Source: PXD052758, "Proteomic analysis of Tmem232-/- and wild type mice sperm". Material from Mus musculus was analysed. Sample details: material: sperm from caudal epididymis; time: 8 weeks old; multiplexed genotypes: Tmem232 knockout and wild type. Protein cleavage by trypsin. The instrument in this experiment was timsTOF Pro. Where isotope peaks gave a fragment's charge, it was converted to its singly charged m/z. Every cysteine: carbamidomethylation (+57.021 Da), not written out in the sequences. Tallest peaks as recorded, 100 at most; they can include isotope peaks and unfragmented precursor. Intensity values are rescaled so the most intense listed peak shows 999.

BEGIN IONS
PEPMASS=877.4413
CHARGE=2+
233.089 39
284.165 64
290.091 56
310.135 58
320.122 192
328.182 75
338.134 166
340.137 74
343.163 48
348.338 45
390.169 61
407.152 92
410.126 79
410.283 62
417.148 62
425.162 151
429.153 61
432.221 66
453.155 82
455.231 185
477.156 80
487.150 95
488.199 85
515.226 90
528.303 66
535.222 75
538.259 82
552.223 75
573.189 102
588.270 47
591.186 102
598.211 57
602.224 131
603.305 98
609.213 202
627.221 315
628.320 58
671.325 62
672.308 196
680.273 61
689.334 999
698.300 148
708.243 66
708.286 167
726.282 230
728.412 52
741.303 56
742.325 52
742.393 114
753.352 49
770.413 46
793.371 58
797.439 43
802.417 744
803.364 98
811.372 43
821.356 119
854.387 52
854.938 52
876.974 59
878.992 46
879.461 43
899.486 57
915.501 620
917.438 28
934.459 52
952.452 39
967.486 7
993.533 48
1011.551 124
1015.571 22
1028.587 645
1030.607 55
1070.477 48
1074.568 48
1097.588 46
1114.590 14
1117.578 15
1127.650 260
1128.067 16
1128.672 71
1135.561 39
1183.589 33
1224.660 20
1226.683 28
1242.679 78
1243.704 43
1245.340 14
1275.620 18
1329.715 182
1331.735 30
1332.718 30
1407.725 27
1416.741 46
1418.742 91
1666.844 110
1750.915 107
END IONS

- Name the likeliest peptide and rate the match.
  SSYSSDVILISFGNHK (confidence 99%)

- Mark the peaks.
  y2 +HK 284.165
y4 +GN 455.231
y6 +SF 689.334
y7 +I 802.417
y8 +L 915.501
y9 +I 1028.587
y10 +V 1127.650
y11 +D 1242.679
y12 +S 1329.715
y13 +S 1416.741
y15 +SY 1666.844
b3 +SSY 338.134
b4 +S 425.162
b6 +SD 627.221
b7 +V 726.282
b9 +IL 952.452
y6-H2O 671.325
y6-NH3 672.308
y9-NH3 1011.551
y11-H2O 1224.660
b3-H2O 320.122
b4-H2O 407.152
b6-H2O 609.213
b7-H2O 708.286
b8-H2O 821.356
b9-H2O 934.459
a3 310.135
a7 698.300

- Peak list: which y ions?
  y2, y4, y6, y7, y8, y9, y10, y11, y12, y13 and y15.

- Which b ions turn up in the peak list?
  b3, b4, b6, b7 and b9.